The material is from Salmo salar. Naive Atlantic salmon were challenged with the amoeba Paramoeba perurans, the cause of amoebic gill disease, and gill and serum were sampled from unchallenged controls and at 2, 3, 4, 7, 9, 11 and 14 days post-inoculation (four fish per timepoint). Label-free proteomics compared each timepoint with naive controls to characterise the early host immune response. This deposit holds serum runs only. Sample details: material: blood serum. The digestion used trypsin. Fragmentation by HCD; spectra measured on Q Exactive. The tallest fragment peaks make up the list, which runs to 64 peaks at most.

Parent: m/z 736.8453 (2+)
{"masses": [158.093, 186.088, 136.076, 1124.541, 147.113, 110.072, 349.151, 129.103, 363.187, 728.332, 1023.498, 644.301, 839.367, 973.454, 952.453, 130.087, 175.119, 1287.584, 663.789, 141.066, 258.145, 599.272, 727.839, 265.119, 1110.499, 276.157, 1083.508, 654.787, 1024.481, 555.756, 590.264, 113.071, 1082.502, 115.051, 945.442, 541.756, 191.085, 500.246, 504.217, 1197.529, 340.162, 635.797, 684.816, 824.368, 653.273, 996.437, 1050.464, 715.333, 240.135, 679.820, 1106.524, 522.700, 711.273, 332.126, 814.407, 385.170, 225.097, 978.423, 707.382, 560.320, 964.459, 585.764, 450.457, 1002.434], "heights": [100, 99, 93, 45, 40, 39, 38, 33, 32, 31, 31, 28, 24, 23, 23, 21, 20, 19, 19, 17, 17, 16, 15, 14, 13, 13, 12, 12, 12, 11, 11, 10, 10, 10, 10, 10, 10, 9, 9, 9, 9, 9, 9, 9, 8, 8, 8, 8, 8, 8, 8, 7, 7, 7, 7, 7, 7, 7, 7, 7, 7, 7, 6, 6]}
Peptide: unidentified